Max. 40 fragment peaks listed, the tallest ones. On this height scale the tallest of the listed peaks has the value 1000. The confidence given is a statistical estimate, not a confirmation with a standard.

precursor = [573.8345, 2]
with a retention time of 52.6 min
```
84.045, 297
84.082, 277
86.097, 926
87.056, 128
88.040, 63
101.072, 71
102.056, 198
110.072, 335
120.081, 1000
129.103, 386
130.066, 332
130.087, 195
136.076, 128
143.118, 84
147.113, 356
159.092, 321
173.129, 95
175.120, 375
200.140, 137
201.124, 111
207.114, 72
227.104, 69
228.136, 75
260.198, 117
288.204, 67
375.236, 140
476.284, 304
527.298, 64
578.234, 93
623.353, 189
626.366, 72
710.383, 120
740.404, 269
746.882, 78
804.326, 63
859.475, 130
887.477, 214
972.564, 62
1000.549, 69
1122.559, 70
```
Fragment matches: y1 = 147.113, y2 = 260.198, b4 = 527.298, b5 = 626.366, b6 = 740.404, b7 = 887.477, b8 = 1000.549, y1-H2O = 129.103, y1-NH3 = 130.087, y8-H2O = 972.564, immonium E-H2O = 84.045, immonium K-NH3 = 84.082, immonium L/I = 86.097, immonium N = 87.056, immonium Q = 101.072, immonium E = 102.056, immonium F = 120.081
Assignment: RQELVNFLK
Confidence: 0.99
Modified residues: none | Formula: C52H87N15O14 | Monoisotopic mass: 1145.6557 Da | Share of listed intensity explained: 58% | Bonds covered: 5 of 8 | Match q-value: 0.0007 | Source protein: Serine/threonine-protein phosphatase 4 regulatory subunit 3A (PPP4R3A, Q6IN85) | Measured neutral mass: 1145.654 Da | Residues whose order the peaks leave open: R1-L4
Looks chimeric with: ENNTHPEWSFTTVR/3 at m/z 573.27, with y1 = 175.120, y3 = 375.236, y4 = 476.284, y5 = 623.353, y6 = 710.383, y9 = 1122.559

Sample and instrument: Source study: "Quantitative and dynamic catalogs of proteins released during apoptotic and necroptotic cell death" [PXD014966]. Organism: Homo sapiens. The peptides come from proteins digested with trypsin. Fragmentation by HCD.